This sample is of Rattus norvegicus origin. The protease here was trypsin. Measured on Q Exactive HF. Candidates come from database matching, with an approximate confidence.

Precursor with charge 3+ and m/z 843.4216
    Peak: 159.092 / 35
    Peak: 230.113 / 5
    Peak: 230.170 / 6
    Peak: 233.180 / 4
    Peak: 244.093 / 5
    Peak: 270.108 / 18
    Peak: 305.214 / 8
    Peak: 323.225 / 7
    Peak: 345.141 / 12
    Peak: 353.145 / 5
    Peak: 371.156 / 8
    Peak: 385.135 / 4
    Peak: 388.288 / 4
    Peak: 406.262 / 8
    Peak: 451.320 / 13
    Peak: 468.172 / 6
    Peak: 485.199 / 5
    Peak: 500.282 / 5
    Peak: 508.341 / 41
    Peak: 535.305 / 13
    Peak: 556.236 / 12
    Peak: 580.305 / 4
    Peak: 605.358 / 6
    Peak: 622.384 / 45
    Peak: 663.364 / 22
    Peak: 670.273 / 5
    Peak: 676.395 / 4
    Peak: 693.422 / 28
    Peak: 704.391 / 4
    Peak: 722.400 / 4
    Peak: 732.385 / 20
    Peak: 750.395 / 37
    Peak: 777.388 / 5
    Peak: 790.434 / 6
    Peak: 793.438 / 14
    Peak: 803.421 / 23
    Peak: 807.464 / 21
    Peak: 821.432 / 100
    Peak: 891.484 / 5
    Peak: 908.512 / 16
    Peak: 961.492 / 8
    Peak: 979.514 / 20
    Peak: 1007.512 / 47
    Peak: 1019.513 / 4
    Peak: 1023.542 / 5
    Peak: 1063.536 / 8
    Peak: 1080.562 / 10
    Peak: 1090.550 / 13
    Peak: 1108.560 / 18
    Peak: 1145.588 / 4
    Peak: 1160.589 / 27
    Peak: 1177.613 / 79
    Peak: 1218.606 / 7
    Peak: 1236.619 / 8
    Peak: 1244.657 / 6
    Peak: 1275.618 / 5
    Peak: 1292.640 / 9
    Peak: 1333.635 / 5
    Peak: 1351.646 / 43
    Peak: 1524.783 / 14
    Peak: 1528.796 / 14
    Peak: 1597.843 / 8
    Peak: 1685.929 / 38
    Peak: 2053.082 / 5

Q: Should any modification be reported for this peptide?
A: The answer is yes: a TMTpro tag on the N-terminus and a TMTpro tag on K18.

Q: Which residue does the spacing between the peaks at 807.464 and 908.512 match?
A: The distance between the peaks is 101.048, which fits the residue mass of threonine (T), 101.048.

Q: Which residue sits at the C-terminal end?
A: Residue: lysine (K).

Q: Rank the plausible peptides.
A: [TMTpro]-TEQSAWTQDPGDTNANGK[TMTpro]
Assignment confidence: 99%

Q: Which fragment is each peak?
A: immonium W at 159.09, internal-TQ at 230.11, internal-QD at 244.09, internal-DPG at 270.11, whole tag at 305.21, internal-EQS at 345.14, internal-PGDT at 371.16, internal-DPGD at 385.14, b1+ at 406.26, y1+ at 451.32, internal-PGDTN at 485.20, y2+ at 508.34, b2+ at 535.31, internal-PGDTNA at 556.24, y9-H2O++ at 580.31, y3-NH3+ at 605.36, y3+ at 622.38, b3+ at 663.36, y4-NH3+ at 676.40, y4+ at 693.42, a4+ at 722.40, b4-H2O+ at 732.39, b4+ at 750.40, y5-NH3+ at 790.43, a5+ at 793.44, b5-H2O+ at 803.42, y5+ at 807.46, b5+ at 821.43, y6-NH3+ at 891.48, y6+ at 908.51, a6+ at 979.51, b6+ at 1007.51, y7+ at 1023.54, y8-NH3+ at 1063.54, y8+ at 1080.56, b7-H2O+ at 1090.55, b7+ at 1108.56, y9-NH3+ at 1160.59, y9+ at 1177.61, b8-H2O+ at 1218.61, b8+ at 1236.62, y10-NH3+ at 1275.62, y10+ at 1292.64, b9-H2O+ at 1333.64, b9+ at 1351.65